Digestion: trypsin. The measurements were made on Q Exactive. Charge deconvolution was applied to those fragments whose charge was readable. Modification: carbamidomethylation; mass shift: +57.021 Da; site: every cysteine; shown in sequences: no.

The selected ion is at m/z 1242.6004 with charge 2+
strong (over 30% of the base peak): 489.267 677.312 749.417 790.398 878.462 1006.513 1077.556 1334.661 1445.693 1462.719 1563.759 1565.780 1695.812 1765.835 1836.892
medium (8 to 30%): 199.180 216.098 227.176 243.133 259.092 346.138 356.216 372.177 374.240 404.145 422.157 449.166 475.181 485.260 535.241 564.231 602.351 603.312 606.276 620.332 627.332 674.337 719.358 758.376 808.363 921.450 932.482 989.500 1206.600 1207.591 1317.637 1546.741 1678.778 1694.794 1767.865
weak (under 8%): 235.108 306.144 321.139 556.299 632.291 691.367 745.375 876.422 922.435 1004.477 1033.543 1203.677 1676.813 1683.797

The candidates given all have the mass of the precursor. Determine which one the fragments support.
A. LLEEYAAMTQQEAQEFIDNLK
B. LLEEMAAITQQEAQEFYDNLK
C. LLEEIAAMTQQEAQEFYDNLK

LLEEYAAMTQQEAQEFIDNLK, labeled A.

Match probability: 0.99
Peak assignments:
  1563.759 y13
  489.267 y4
  1765.835 y15
  1077.556 y9
  749.417 y6
  1836.892 y16
  878.462 y7
  1334.661 y11
  1462.719 y12
  790.398 b7
  1445.693 y12-NH3
  1006.513 y8
  719.358 b6
  602.351 y5
  1317.637 y11-NH3
  1206.600 y10
  1694.794 y14
  374.240 y3
  422.157 int. EEY
  227.176 b2
  199.180 a2
  485.260 b4
  259.092 int. EE
  356.216 b3
  243.133 int. LE
  372.177 int. LEE
  1546.741 y13-NH3
  921.450 b8
  535.241 int. LEEY
  989.500 y8-NH3
  404.145 int. EEY-H2O
  1676.813 y14-H2O
  235.108 int. YA
  691.367 a6
  306.144 int. YAA
  1004.477 b9-H2O